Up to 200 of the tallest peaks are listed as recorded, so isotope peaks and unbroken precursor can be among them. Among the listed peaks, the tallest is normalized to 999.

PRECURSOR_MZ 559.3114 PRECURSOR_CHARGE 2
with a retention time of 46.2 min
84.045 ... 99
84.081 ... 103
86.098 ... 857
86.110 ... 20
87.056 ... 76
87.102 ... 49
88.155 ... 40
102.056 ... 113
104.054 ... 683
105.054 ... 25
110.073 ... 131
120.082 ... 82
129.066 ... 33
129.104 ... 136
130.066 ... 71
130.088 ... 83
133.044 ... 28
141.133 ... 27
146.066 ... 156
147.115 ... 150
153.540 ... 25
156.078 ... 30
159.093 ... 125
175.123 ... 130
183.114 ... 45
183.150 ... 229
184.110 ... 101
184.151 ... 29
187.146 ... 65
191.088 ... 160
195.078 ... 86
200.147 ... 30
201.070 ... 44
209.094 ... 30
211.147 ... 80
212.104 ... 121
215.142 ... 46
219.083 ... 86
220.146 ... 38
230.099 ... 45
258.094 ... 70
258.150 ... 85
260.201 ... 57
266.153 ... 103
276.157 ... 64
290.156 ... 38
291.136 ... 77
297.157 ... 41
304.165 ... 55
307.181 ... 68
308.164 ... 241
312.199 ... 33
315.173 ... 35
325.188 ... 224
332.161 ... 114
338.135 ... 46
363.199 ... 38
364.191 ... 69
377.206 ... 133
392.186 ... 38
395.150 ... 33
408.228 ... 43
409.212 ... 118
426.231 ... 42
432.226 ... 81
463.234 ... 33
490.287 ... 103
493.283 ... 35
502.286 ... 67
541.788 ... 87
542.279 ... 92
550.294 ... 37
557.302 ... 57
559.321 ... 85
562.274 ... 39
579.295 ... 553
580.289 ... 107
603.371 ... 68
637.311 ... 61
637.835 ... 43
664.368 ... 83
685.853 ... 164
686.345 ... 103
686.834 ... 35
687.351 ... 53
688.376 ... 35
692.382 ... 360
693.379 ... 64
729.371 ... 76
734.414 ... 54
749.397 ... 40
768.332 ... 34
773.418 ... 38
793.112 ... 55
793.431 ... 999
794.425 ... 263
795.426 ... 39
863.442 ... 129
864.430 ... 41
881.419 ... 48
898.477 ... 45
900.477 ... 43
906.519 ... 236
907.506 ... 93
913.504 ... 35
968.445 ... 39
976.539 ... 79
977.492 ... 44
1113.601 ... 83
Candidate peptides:
1) NPITIFQER | almost certain, 99%
Formula: C50H80N14O15
Precursor error: +13.8 ppm
Matched intensity: 48%
Cleavages seen: 8 of 8
From protein: Glyceraldehyde-3-phosphate dehydrogenase (GAPDH, P04406)
Protein positions: 72-80
Cleavage: one end was not made by the enzyme
Order taken from the database: none
Identified fragments: 793.431 = y6, 86.098 = immonium L/I, 579.295 = y4, 692.382 = y5, 308.164 = b3-NH3, 906.519 = y7, 183.150 = int PI-CO, 325.188 = b3, 175.123 = y1, 212.104 = b2, 409.212 = b4-NH3, 102.056 = immonium E, 184.110 = a2, 84.045 = immonium E-H2O, 195.078 = b2-NH3, 120.082 = immonium F, 432.226 = y3, 211.147 = int PI, 87.056 = a1, 307.181 = b3-H2O, 502.286 = y8^2+, 187.146 = int IT-CO, 693.379 = y5 iso1, 304.165 = y2, 87.102 = immonium L/I iso1, 215.142 = int IT, 408.228 = b4-H2O, 426.231 = b4, 562.274 = y4-NH3, 290.156 = y4^2+, 550.294 = p-H2O^2+, 493.283 = y8-H2O^2+, 184.151 = int PI-CO iso1

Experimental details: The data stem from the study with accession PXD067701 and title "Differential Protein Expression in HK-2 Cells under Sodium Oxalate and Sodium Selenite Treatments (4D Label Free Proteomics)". In terms of species, the sample is from Homo sapiens. Sample conditions: strain: HK-2; material: cells; treatment: sodium oxalate. The protease here was trypsin. These are HCD spectra acquired on Q Exactive.